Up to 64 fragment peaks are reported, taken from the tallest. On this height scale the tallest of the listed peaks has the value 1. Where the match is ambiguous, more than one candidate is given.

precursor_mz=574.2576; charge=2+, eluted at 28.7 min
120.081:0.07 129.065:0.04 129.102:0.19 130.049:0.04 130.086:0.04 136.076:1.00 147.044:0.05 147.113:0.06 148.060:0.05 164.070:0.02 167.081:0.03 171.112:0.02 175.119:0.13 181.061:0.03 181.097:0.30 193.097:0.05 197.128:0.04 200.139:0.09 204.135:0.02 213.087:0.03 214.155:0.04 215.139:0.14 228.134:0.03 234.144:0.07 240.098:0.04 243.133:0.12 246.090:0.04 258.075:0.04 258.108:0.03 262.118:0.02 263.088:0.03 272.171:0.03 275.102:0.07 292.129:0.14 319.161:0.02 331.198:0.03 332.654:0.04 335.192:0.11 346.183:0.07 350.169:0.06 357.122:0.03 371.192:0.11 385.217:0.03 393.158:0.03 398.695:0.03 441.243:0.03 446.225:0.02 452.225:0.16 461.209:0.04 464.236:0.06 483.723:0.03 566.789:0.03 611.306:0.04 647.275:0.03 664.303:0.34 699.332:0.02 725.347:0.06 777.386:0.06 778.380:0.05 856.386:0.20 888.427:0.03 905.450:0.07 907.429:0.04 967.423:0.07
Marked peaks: 147.113 [y1] | 234.144 [y2] | 335.192 [y3] | 464.236 [y4] | 611.306 [y5] | 725.347 [y6] | 856.386 [y7] | 292.129 [b2] | 129.102 [y1-H2O] | 130.086 [y1-NH3] | 446.225 [y4-H2O] | 967.423 [y8-NH3] | 483.723 [y8-H2O 2+] | 275.102 [b2-NH3] | 246.090 [internal MN] | 262.118 [internal NF] | 393.158 [internal MNF] | 120.081 [Imm-F] | 136.076 [Imm-Y]
Best match: YQMNFETSK
Match confidence: secure
PTMs: none
Error: -0.8 ppm
Bonds covered: 7 of 8
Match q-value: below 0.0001
From protein: Non-selective voltage-gated ion channel VDAC1 (Vdac1, Q60932)
Protein's organism: Mus musculus
Neutral mass: 1146.501 Da

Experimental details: The biological source of the sample is Mus musculus. Sample details: material: kidney mitochondrial membranes; genotype: wild type; health: healthy; time: age 4-5 weeks. The digestion used trypsin. Acquisition: HCD on Q Exactive HF.